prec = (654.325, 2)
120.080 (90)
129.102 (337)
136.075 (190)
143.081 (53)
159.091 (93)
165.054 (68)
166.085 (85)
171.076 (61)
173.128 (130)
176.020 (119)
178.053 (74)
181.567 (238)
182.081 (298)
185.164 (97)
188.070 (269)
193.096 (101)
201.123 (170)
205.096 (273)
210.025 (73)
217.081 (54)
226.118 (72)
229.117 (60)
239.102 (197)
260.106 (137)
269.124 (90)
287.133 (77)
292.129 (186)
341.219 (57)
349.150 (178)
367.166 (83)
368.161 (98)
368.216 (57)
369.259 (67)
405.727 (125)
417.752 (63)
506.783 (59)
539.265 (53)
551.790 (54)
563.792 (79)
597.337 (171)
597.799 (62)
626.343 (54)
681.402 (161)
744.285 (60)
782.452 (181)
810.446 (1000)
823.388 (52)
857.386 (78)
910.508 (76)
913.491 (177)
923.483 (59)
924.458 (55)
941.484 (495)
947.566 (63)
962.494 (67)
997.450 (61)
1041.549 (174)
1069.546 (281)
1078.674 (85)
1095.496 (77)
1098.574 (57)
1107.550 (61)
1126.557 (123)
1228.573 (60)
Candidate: VLRGPSAEMQGY
Assignment confidence: 99%
Close rivals: none in contention
Monoisotopic mass: 1306.6340 Da | Explained intensity: 51% | Cleavages seen: 7 of 11 | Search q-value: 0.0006 | From protein: Ras/Rap GTPase-activating protein SynGAP (SYNGAP1, Q96PV0) | Organism: Homo sapiens | Measured neutral mass: 1306.635 Da | Cleavage: one end was not made by the enzyme | Residues the ladder does not order: V1-L2, G4-A7
Annotated peaks:
182.081,y1
239.102,y2
367.166,y3
1095.496,y10
369.259,b3
681.402,b7
810.446,b8
405.727,b8++
941.484,b9
1069.546,b10
1126.557,b11
563.792,b11++
349.150,y3-H2O
923.483,b9-H2O
924.458,b9-NH3
185.164,a2
782.452,a8
913.491,a9
1041.549,a10
1098.574,a11
260.106,int. MQ
136.075,imm(Y)

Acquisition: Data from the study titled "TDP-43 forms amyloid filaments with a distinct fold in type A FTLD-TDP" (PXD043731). Origin (species): Homo sapiens. Proteins were subjected to digestion with chymotrypsin. Spectra were acquired by HCD fragmentation; the instrument was Orbitrap Eclipse.